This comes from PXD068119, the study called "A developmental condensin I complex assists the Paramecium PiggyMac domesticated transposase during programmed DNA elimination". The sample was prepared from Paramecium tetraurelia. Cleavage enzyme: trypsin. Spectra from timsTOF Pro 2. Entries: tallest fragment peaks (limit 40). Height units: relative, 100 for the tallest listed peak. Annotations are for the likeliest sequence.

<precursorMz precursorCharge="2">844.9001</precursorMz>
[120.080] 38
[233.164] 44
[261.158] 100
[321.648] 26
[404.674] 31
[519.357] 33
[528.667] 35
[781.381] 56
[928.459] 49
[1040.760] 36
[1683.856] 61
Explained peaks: 120.080: imm. F | 233.164: a2 | 261.158: b2 | 781.381: y7 | 928.459: y8
Interpretation: IFENQEFGTFNTNK (toss-up, 60%)
Precursor neutral mass: 1687.786 Da